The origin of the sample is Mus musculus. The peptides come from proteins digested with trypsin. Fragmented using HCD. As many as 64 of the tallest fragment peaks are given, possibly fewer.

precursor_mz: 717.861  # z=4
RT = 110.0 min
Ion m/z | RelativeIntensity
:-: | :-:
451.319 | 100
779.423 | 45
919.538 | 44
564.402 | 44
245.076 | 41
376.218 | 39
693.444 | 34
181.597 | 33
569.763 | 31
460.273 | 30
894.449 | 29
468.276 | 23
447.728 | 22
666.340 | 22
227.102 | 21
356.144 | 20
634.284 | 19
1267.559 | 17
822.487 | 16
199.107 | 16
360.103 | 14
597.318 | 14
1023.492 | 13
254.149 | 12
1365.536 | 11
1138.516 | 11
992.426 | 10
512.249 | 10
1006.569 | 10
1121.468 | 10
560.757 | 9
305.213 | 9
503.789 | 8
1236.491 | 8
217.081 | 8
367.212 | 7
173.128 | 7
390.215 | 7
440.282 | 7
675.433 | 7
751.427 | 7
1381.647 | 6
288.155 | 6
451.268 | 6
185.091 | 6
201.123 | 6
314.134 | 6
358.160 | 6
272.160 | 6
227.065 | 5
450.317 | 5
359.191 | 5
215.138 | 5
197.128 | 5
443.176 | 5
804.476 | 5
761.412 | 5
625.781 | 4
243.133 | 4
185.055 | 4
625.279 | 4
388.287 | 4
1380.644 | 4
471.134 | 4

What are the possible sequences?
[TMTpro]-YES[Phospho]IDEDELLASLSPEELK[TMTpro] (99%)

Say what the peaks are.
y1 451.319, y2 564.402, y3 693.444, y4 822.487, y5 919.538, y5++ 460.273, y6 1006.569, y6++ 503.789, b1 468.276, b2 597.318, b5 992.426, b6 1121.468, b7 1236.491, b8 1365.536, y3-H2O 675.433, y4-H2O 804.476, y5-H2O++ 451.268, b3-H3PO4 666.340, b4-H3PO4 779.423, b5-H3PO4 894.449, b6-H3PO4 1023.492, b7-H3PO4 1138.516, b8-H3PO4 1267.559, b9-H3PO4 1380.644, a1 440.282, int. SL-CO 173.128, int. SP 185.091, int. PE-CO 199.107, int. SL 201.123, int. EL-CO 215.138, int. DE-CO 217.081, int. DE-H2O 227.065, int. PE 227.102, int. EL 243.133, int. DE 245.076, int. LAS-H2O 254.149, int. LAS 272.160, int. SLS 288.155, int. SPE 314.134, int. PEE 356.144, int. IDE 358.160, int. ASLS 359.191, int. DED 360.103, int. SPEE 443.176, tag ion 305.213, b9-H3PO4 isotope 1381.647